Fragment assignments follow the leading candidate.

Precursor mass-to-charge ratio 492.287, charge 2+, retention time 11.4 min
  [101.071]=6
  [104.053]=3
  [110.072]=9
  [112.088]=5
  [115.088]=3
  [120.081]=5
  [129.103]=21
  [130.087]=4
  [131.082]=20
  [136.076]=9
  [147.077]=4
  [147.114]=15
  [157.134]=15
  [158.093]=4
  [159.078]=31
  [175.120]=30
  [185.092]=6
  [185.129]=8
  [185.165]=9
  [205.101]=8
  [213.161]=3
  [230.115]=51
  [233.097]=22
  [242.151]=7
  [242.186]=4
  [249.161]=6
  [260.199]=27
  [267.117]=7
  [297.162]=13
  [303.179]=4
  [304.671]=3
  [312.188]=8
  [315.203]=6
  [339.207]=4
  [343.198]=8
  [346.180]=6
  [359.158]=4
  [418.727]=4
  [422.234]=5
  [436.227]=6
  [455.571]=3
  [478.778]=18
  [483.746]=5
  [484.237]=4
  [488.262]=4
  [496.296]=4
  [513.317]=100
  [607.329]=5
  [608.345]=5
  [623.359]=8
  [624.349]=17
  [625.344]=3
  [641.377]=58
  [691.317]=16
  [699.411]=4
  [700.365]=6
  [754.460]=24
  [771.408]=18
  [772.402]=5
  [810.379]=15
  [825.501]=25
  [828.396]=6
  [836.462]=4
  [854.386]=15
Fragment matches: 101.071 -> immonium Q, 112.088 -> immonium R-NH3, 131.082 -> a2, 157.134 -> int AI-CO, 158.093 -> y1-NH3, 159.078 -> b2, 175.120 -> y1, 185.129 -> int AI, 230.115 -> b3, 242.151 -> int IQ, 303.179 -> y2, 315.203 -> a4, 339.207 -> int IQP, 343.198 -> b4, 513.317 -> y4, 624.349 -> y5-NH3, 641.377 -> y5, 754.460 -> y6, 825.501 -> y7
Potential peptides:
* SAAIQPLQR, probability 99%
Modified residues: none; Theoretical neutral mass: 982.5560 Da; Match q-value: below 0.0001

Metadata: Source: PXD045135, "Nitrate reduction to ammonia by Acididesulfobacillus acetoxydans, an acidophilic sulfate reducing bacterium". The sample was sourced from Acididesulfobacillus acetoxydans. Conditions of this sample: strain: DSM 29876; material: cells; medium: anoxic basal medium with glycerol and yeast extract; time: mid-exponential phase; treatment: nitrate as electron acceptor (20 mM nitrate). Digestion enzyme: trypsin. MS2 spectra: HCD, acquired on Orbitrap Exploris 480.